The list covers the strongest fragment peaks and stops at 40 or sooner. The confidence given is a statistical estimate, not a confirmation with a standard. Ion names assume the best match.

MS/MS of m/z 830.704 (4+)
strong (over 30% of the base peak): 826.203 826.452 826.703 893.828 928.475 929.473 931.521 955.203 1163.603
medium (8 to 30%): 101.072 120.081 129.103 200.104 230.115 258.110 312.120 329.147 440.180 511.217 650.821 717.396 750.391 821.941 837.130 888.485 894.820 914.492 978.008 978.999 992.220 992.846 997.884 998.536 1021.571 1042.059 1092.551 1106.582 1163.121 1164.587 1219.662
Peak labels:
101.072 → a(1)
129.103 → y(1)-H2O
200.104 → int. AQ
230.115 → a(2)
258.110 → b(2)
312.120 → b(3)-NH3
329.147 → b(3)
440.180 → b(4)-NH3
511.217 → b(5)-NH3
650.821 → y(12)^2
717.396 → y(7)
750.391 → y(14)^2
826.203 → prec-H2O^4
826.452 → prec-NH3^4
826.703 → prec-NH3^4 iso1
837.130 → y(24)^3
893.828 → y(26)^3
928.475 → y(18)^2
929.473 → y(9)
931.521 → y(27)^3
955.203 → y(28)^3
978.008 → y(19)^2
997.884 → y(29)^3
1021.571 → y(30)^3
1042.059 → y(20)^2
1092.551 → y(10)
1106.582 → y(21)^2
1163.121 → y(22)^2
1219.662 → y(23)^2
Rank 1: QEAQALGLALLEKVGLADKAHAYPDQLSGGQK - 99%
PTMs: none
Chemical formula: C146H239N41O47
Calculated mass: 3318.7572 Da
Matched intensity: 85%
Bond coverage: 17 of 31
Taxon: Nitratidesulfovibrio vulgaris
Measured neutral mass: 3318.787 Da

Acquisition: Species in the dataset: Nitratidesulfovibrio vulgaris str. Hildenborough and Methanococcus maripaludis S2. The sample: material: whole cells; medium: CCMA medium, anaerobic, 37 °C; time: stationary phase. The digesting enzyme was trypsin. Precursors were fragmented using HCD; instrument: Orbitrap Exploris 480.